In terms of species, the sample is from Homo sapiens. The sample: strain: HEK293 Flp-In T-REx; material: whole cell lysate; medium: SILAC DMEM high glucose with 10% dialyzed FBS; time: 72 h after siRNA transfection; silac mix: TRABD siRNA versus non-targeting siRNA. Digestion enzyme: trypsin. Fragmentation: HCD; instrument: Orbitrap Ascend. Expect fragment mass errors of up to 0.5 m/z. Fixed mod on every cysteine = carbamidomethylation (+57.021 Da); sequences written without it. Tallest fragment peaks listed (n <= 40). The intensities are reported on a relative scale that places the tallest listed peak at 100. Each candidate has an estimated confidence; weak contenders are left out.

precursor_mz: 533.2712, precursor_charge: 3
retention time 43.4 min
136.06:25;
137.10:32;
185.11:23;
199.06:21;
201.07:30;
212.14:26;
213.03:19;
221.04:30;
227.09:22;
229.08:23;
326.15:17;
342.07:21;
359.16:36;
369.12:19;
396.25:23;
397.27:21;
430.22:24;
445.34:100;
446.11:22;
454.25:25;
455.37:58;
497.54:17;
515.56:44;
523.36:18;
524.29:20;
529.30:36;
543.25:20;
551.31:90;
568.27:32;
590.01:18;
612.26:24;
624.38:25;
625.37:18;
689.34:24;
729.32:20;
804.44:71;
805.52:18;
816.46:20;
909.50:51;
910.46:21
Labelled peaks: 137.10 [y1-18]; 212.14 [y2]; 359.16 [y3]; 430.22 [y4]; 454.25 [b4]; 455.37 [b8(2+)]; 515.56 [y9(2+)]; 529.30 [y5]; 551.31 [b5-17]; 568.27 [b5]; 689.34 [y6]; 804.44 [y7]; 805.52 [y7 13C]; 909.50 [b8]; 910.46 [b8 13C]
Top hit: K(+8)VFANPEDCVAFGK(+8)
Match probability: 99%
Elemental formula: C59[13C]12H108N14[15N]4O21S
Calculated monoisotopic mass: 1596.7941 Da
Intensity explained: 49%
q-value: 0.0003
Protein: Microsomal glutathione S-transferase 1 (MGST1, P10620)
Location: 42-55
Observed mass: 1596.792 Da